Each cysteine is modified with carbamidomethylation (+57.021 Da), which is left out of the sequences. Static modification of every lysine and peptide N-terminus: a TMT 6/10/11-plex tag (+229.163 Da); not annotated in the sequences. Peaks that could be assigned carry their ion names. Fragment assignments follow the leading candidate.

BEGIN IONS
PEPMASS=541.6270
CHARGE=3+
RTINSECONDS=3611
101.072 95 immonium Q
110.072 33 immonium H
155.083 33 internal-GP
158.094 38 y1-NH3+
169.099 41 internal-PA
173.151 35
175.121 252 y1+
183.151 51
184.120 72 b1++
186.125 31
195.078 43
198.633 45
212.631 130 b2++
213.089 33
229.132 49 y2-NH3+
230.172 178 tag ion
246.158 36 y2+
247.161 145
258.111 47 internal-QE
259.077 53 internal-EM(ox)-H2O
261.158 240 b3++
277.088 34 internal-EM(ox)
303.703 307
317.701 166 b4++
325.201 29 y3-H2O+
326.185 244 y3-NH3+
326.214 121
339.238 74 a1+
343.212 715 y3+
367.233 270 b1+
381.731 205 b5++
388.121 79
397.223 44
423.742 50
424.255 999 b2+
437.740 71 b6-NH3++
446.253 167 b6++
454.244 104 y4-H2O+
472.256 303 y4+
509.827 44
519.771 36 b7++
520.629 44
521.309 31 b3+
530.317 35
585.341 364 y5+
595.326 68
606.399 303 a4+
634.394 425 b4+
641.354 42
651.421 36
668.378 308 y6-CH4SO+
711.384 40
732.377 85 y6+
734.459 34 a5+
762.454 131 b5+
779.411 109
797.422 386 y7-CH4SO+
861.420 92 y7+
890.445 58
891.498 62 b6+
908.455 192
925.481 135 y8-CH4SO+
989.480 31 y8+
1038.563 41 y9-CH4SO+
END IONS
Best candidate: HGPLQEM(ox)IEPAR (prob. 99%)
Modified residues: oxidation on M7; Chemical formula: C67[13C]4H116N19[15N]O21S; Monoisotopic mass: 1621.8449 Da; Mass error: +8.8 ppm; Bond coverage: 11 of 11; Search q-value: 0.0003

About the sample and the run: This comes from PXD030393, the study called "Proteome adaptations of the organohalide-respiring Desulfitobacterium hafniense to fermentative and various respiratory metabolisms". organism=Desulfitobacterium hafniense DCB-2. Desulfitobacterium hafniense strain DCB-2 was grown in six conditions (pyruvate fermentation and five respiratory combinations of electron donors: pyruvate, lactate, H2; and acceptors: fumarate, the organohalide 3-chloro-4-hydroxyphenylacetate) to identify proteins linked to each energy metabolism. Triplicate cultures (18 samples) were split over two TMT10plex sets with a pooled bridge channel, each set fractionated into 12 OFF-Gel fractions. Proteolytic enzyme: trypsin. How were the spectra acquired? On Orbitrap Fusion Lumos, using HCD.